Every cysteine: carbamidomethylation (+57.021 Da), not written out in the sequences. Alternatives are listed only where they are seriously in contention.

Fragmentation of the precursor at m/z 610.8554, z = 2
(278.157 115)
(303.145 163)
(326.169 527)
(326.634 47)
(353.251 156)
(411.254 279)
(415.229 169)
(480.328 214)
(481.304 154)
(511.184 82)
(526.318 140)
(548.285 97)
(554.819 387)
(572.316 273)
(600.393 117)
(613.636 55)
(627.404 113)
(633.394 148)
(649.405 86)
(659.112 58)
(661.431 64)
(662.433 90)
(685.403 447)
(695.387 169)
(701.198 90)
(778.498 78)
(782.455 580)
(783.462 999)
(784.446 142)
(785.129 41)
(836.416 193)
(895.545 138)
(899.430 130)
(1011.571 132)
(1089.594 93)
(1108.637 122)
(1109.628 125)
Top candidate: DIPLLPGSPRR (prob. 85%)
Formula: C54H93N17O15 | Monoisotopic mass: 1219.7037 Da | Mass error: -6.1 ppm | Matched intensity: 28% | From protein: Anoctamin-2 (Ano2, Q8CFW1) | Residues: 8-18 | Protein's organism: Mus musculus | Neutral mass: 1219.696 Da
Peak labels: y(5)-NH3++ at 278.157 | b(3) at 326.169 | y(3)-NH3 at 411.254 | y(5) at 572.316 | b(6) at 649.405 | y(7) at 782.455 | y(8) at 895.545

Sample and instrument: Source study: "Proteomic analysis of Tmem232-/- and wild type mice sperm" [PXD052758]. Sample: Mus musculus. The study asks how loss of the transmembrane protein TMEM232 causes immotile, malformed sperm and male infertility in mice. Sperm from caudal epididymides of three Tmem232 knockout and three wild-type adult mice were compared by TMT-labelled quantitative proteomics. Conditions of this sample: material: sperm from caudal epididymis; time: 8 weeks old; multiplexed genotypes: Tmem232 knockout and wild type. Proteins were subjected to digestion with trypsin. The spectra were recorded on timsTOF Pro. Multiply charged fragments may be listed at their singly charged m/z, since the data were charge-deconvoluted.